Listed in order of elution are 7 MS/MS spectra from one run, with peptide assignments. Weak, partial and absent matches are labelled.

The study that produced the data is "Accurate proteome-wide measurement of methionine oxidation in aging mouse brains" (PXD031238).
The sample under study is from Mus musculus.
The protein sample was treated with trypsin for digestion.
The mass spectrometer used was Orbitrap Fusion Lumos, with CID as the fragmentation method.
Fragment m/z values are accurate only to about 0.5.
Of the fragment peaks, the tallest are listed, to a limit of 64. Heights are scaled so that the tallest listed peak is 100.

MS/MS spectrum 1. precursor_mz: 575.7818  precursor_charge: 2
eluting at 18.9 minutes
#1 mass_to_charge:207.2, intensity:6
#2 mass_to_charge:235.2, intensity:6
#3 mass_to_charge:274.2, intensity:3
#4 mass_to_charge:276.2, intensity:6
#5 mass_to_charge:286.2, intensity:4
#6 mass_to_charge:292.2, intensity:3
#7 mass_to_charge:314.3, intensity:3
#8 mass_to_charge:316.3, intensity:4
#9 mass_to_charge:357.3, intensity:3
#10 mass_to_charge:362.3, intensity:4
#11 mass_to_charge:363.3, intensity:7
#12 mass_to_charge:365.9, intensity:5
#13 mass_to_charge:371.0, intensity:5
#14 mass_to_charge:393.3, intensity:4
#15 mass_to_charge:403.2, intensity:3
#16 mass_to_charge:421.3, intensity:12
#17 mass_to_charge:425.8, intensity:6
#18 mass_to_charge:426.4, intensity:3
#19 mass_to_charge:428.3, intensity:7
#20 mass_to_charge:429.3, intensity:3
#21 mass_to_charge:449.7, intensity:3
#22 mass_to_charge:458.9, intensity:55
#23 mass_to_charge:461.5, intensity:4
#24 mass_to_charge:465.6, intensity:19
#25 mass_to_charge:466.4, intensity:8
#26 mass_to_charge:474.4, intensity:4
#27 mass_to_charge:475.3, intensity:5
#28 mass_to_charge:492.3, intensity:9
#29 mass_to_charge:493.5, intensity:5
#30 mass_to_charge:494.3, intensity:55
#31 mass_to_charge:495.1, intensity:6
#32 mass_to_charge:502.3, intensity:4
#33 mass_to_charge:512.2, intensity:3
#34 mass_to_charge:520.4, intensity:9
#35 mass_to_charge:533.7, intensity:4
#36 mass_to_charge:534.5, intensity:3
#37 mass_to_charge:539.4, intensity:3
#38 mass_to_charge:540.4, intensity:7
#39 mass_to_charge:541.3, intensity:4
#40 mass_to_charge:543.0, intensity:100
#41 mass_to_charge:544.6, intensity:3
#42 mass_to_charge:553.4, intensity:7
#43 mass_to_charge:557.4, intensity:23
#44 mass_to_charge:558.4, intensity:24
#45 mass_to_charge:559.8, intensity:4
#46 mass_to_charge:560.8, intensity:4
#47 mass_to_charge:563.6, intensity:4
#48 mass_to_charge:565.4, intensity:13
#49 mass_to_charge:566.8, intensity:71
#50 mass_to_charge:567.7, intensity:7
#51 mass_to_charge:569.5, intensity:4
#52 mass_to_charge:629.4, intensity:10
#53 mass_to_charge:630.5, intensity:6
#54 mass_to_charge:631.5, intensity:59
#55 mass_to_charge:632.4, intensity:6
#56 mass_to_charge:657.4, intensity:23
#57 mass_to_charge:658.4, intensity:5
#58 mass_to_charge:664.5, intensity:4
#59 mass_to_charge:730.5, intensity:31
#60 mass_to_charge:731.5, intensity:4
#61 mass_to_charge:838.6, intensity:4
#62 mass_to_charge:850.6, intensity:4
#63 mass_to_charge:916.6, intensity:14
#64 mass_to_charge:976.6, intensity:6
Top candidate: YAGEVHGM[+15.9949]IR as its M+2 isotope
Assignment confidence: 75%
Also possible: other (25%)
Annotated peaks: 657.4 b6; 421.3 b4; 629.4 y5; 492.3 y4; 520.4 b5; 235.2 b2; 207.2 a2; 658.4 b6 isotope; 502.3 b5-H2O; 474.4 y4-H2O; 393.3 a4; 403.2 b4-H2O; 292.2 b3; 274.2 b3-H2O

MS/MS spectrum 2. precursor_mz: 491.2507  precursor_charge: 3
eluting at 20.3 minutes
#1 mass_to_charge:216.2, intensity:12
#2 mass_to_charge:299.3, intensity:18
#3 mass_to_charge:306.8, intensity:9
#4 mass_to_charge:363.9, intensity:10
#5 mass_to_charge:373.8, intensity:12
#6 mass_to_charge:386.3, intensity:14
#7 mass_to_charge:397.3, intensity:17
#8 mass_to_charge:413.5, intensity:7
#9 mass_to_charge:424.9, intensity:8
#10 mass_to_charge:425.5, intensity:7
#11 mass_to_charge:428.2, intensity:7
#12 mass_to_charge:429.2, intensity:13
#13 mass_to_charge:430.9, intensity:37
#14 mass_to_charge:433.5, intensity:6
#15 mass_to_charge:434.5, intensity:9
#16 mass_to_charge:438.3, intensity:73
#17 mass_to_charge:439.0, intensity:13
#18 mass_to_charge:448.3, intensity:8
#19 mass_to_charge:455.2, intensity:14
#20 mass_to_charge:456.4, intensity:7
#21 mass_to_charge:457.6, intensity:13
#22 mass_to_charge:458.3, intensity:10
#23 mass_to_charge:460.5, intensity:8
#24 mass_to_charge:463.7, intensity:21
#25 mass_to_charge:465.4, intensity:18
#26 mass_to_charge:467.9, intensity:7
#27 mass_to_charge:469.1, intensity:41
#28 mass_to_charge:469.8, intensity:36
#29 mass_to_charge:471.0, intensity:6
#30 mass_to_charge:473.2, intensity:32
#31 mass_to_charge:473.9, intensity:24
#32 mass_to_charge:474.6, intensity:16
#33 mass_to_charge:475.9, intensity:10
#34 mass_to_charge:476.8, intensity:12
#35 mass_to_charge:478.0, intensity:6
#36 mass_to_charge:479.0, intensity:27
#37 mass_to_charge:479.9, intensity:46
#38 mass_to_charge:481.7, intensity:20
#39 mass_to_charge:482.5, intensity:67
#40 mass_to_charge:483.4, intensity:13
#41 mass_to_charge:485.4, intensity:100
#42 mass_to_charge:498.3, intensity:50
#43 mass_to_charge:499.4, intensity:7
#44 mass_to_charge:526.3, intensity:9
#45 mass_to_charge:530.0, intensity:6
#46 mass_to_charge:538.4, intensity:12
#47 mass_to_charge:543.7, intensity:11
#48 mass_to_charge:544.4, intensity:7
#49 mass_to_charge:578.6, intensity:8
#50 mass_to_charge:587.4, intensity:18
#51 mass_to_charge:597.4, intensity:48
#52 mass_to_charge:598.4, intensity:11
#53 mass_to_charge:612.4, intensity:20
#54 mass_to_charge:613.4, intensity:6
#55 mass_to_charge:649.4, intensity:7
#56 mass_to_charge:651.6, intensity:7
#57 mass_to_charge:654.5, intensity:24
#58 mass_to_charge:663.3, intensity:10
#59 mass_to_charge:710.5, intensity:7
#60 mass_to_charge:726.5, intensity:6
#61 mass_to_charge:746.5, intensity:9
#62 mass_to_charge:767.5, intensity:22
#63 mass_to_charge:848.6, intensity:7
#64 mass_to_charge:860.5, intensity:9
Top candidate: KAVSPENM[+15.9949]VTYSK as its M+2 isotope
Assignment confidence: 99%
Annotated peaks: 498.3 y4; 597.4 y5; 612.4 b6; 465.4 b5-H2O; 299.3 b3; 397.3 y3; 386.3 b4; 216.2 y2-H2O; 598.4 y5 isotope; 363.9 b7^2 or y6-H2O^2; 306.8 b6^2; 499.4 y4 isotope; 613.4 b6 isotope; 726.5 b7

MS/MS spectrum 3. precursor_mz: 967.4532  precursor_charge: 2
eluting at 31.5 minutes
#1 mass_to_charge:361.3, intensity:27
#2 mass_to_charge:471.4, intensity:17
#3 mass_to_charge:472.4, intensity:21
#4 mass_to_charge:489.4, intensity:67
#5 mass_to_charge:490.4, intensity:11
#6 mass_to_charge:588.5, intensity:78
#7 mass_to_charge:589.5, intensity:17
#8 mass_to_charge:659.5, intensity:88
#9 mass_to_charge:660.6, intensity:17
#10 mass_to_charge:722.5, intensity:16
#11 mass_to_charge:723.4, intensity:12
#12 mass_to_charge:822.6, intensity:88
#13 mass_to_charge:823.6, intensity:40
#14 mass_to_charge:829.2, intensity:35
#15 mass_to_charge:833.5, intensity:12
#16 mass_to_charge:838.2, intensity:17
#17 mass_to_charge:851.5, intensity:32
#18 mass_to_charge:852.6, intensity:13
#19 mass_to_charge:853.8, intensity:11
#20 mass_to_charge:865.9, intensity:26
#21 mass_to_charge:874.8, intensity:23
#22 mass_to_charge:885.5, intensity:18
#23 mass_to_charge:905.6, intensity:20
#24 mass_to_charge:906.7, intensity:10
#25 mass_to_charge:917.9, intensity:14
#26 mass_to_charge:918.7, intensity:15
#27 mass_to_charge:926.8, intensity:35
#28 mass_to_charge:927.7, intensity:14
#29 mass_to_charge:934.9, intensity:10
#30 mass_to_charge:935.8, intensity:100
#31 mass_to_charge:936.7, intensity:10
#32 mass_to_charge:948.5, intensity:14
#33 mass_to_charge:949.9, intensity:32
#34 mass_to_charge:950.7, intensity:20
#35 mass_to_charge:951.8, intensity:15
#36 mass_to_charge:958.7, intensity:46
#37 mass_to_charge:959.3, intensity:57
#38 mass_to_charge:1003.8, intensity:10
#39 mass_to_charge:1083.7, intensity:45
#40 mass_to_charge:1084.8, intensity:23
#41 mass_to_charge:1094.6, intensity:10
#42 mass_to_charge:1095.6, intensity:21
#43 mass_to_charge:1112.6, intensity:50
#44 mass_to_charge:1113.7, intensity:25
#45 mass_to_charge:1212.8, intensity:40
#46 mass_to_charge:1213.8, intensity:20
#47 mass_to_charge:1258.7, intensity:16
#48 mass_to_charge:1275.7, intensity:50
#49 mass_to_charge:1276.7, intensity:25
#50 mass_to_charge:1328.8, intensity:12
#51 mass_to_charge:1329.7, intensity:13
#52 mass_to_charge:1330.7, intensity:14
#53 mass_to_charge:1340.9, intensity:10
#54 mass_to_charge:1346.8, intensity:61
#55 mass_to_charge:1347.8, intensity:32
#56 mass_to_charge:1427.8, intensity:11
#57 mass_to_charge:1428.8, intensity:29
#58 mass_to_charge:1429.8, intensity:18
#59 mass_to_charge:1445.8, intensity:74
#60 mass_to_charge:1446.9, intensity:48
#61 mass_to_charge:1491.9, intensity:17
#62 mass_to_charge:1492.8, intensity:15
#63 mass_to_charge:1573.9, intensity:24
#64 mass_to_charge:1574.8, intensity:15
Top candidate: unidentified

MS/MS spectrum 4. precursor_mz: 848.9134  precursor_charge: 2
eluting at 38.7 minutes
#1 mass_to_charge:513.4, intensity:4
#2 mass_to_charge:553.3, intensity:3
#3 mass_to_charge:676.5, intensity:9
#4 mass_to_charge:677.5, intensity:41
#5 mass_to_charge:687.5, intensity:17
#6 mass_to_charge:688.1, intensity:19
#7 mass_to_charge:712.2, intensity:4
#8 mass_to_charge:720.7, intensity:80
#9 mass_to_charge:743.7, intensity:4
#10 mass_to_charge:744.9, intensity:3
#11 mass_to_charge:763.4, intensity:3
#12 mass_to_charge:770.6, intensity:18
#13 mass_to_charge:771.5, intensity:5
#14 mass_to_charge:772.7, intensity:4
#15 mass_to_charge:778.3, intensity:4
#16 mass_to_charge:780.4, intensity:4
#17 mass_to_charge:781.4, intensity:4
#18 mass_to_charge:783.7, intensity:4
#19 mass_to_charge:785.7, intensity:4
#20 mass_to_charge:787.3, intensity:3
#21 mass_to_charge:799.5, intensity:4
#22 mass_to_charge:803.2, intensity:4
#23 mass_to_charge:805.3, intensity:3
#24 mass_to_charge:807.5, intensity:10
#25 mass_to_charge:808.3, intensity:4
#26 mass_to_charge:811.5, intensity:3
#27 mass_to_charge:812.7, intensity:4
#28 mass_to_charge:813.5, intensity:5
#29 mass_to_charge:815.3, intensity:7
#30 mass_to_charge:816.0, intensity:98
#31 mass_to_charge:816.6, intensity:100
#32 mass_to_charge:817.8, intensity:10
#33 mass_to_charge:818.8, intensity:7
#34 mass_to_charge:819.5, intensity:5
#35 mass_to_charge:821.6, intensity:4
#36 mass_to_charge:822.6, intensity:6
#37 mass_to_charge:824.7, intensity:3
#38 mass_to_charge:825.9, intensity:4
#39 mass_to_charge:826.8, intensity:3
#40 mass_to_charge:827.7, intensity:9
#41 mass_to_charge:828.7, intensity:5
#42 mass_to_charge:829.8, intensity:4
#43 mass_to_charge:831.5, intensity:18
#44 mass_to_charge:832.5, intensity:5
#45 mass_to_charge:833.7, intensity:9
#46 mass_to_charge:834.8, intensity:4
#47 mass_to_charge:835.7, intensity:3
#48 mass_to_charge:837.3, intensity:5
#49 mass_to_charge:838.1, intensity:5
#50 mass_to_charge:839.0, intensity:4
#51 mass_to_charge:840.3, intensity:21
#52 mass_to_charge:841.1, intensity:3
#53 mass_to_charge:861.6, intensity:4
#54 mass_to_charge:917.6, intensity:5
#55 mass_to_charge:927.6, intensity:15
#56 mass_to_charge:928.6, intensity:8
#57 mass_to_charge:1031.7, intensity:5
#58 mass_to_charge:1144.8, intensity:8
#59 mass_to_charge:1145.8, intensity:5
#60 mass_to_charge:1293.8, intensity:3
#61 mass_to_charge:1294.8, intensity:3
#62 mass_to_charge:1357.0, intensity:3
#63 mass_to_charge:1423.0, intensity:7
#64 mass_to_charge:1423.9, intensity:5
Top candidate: AADLRQDFNLM[+15.9949]EQK as its M+2 isotope
Assignment confidence: 30%
Also possible: other (70%)
Annotated peaks: 770.6 b7; 1144.8 b10; 771.5 b7 isotope; 917.6 b8; 1145.8 b10 isotope; 778.3 y6

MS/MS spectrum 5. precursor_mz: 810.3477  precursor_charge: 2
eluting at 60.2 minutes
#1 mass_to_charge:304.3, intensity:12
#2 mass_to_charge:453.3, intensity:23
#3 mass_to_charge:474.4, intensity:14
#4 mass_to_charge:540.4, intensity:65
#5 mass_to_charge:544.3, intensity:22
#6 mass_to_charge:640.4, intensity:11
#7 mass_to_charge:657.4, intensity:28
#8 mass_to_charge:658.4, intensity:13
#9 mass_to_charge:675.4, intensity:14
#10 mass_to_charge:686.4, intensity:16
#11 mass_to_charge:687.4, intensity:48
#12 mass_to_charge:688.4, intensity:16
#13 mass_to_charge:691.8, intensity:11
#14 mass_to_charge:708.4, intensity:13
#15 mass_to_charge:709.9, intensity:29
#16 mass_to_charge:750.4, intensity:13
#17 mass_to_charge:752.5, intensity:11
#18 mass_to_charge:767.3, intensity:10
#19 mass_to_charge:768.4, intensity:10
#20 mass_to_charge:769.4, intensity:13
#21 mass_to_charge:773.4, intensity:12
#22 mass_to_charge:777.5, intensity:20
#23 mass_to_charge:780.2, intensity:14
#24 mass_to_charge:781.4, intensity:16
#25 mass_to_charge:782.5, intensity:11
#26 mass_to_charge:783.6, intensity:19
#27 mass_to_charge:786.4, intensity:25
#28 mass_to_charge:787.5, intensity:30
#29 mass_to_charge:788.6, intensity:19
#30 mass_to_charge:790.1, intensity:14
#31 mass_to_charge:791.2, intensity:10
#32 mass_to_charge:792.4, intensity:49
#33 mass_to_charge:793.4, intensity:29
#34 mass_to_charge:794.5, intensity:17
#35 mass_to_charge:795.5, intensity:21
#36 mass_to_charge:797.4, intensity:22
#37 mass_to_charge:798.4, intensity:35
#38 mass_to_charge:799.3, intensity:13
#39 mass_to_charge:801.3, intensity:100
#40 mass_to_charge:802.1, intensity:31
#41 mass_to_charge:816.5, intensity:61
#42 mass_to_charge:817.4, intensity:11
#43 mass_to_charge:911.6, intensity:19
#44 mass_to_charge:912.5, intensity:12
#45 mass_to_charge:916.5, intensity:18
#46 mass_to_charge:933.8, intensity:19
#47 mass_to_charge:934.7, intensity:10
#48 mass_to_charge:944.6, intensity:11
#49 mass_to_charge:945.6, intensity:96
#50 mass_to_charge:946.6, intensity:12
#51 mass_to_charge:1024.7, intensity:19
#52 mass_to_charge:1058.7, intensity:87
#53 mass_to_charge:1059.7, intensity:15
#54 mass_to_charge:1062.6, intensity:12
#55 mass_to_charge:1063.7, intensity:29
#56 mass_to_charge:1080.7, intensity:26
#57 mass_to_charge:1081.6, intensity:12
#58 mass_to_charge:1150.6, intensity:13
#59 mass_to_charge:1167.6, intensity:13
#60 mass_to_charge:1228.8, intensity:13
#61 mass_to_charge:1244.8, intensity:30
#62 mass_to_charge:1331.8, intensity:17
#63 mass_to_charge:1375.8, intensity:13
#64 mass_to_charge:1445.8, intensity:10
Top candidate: SNSSWLEEFSM[+15.9949]ER as its M+2 isotope
Assignment confidence: 98%
Annotated peaks: 657.4 b6-H2O; 786.4 b7-H2O; 544.3 b5-H2O; 675.4 b6; 1167.6 b10; 658.4 b6-H2O isotope; 304.3 y2

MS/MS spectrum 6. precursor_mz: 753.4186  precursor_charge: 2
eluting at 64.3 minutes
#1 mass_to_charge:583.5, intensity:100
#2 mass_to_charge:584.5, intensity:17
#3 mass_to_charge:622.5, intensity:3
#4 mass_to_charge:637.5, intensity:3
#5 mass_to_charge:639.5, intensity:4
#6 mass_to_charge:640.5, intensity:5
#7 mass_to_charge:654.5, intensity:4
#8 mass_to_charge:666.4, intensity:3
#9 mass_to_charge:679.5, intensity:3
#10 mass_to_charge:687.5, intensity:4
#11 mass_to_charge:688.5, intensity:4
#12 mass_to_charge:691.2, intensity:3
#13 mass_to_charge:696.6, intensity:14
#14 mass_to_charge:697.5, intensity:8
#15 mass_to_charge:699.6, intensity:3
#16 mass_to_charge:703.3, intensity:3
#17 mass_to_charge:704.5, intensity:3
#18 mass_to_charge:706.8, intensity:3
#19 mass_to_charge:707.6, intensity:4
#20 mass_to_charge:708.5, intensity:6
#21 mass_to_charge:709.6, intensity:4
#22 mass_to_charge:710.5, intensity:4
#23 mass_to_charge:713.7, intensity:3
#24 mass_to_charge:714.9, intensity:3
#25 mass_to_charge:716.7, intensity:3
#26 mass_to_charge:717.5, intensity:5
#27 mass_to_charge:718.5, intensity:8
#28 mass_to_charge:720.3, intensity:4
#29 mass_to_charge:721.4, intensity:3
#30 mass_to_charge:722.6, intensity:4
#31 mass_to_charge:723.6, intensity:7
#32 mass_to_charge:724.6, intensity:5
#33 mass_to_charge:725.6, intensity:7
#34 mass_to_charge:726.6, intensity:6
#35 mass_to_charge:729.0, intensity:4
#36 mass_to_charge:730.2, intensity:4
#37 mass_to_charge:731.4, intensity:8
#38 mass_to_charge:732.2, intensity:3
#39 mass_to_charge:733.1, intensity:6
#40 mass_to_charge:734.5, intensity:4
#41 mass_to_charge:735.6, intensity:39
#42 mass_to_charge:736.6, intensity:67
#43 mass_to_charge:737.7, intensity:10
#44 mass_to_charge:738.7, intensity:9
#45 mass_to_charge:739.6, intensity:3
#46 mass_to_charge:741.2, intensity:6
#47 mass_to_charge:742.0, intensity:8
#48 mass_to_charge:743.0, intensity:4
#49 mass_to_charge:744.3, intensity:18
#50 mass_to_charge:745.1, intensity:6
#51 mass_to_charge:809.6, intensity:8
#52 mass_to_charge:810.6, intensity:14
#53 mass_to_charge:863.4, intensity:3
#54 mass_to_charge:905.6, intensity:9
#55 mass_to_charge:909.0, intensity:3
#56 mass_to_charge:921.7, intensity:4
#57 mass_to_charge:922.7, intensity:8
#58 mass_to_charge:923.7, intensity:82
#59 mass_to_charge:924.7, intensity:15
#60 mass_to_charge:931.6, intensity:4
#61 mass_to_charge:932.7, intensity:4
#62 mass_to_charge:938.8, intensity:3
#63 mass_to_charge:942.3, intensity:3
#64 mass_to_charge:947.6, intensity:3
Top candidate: unassigned

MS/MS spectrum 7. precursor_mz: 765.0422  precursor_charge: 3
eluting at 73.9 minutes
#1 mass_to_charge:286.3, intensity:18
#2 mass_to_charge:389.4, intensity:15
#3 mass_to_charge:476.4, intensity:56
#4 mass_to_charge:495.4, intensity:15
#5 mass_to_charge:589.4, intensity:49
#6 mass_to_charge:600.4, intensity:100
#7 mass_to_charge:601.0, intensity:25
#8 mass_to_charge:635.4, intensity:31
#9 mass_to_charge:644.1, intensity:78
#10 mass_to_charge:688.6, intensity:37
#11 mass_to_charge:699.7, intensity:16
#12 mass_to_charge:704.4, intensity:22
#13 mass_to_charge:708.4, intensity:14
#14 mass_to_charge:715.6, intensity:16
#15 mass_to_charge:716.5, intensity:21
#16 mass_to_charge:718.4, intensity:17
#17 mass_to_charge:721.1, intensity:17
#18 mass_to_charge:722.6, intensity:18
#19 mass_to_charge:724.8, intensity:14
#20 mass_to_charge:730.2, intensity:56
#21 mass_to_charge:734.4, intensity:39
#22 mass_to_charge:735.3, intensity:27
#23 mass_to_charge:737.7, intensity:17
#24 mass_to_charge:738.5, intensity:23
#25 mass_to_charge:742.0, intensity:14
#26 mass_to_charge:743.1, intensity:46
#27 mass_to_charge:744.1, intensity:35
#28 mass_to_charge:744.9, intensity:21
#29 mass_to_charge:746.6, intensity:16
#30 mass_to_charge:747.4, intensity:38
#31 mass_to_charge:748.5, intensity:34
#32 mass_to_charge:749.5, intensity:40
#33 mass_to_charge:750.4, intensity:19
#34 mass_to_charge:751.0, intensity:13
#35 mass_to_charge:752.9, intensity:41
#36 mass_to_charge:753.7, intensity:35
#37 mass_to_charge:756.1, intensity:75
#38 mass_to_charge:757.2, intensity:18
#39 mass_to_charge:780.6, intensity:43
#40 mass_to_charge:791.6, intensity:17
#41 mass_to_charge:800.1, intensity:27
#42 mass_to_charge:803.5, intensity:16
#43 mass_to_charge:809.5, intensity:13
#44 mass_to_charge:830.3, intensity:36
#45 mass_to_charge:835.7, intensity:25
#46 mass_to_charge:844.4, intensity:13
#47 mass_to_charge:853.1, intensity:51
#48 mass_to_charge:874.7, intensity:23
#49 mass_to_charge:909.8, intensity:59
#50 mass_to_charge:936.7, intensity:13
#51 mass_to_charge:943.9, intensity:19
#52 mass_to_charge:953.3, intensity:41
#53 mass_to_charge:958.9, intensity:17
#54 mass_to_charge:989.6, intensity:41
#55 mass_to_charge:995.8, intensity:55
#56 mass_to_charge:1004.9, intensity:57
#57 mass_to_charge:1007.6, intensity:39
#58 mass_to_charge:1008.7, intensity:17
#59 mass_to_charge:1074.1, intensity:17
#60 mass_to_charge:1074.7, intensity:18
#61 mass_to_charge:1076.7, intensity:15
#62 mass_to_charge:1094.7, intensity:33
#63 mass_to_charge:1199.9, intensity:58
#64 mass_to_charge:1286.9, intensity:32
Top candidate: GEVPC[+47.9847]TVTTASPLDDAVLSELK
Assignment confidence: 35%
Also possible: other (65%)
Annotated peaks: 600.4 y11^2; 644.1 y12^2; 909.8 b18^2; 1199.9 y11; 1004.9 y19^2; 730.2 y14^2; 476.4 y4; 853.1 b17^2; 589.4 y5; 780.6 y15^2; 989.6 y9; 953.3 b19^2; 734.4 b7; 1007.6 b10; 688.6 y6; 830.3 y16^2; 1094.7 b11; 1286.9 y12; 635.4 b6; 874.7 y8; 286.3 b3; 1074.1 b21^2; 1008.7 b10 isotope; 721.1 y14-H2O^2; 803.5 b16^2; 495.4 y9^2; 389.4 y3